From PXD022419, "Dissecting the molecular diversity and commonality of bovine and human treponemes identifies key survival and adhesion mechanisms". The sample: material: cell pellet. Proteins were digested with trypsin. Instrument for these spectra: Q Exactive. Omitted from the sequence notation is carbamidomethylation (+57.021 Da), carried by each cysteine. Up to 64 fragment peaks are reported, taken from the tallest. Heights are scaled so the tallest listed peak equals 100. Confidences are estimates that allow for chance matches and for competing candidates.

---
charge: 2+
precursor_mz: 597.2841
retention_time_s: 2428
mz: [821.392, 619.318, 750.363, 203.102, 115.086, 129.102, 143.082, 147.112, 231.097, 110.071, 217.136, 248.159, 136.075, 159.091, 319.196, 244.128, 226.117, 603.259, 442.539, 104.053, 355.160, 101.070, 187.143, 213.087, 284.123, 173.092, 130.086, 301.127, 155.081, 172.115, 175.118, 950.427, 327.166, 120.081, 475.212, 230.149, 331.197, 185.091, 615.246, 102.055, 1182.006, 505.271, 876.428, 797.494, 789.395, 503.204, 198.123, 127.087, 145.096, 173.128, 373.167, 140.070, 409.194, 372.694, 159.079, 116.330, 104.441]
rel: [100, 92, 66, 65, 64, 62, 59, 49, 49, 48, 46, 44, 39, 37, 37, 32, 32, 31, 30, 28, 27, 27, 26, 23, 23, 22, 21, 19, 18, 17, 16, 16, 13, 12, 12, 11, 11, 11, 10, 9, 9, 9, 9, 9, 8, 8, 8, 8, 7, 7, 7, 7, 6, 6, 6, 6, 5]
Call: AATEAMGGWATK
Chance of being right: 0.99
Alternative assignments: -
PTMs: none | Molecular formula: C51H80N14O17S | Explained intensity: 68% | Backbone bonds with an ion: 9 of 11 | Specificity: one end was not made by the enzyme | Order not fixed by the main ion series: none
Identified fragments:
| m/z | ion |
|---|---|
| 147.112 | y1+ |
| 248.159 | y2+ |
| 319.196 | y3+ |
| 505.271 | y4+ |
| 619.318 | y6+ |
| 750.363 | y7+ |
| 821.392 | y8+ |
| 950.427 | y9+ |
| 143.082 | b2+ |
| 244.128 | b3+ |
| 373.167 | b4+ |
| 129.102 | y1-H2O+ |
| 130.086 | y1-NH3+ |
| 230.149 | y2-H2O+ |
| 226.117 | b3-H2O+ |
| 355.160 | b4-H2O+ |
| 115.086 | a2+ |
| 145.096 | int(AT-CO) |
| 155.081 | int(AT-H2O) |
| 173.092 | int(AT) |
| 203.102 | int(TE-CO) |
| 213.087 | int(TE-H2O) |
| 231.097 | int(TE) |
| 301.127 | int(GGW) |
| 102.055 | imm(E) |
| 104.053 | imm(M) |
| 159.091 | imm(W) |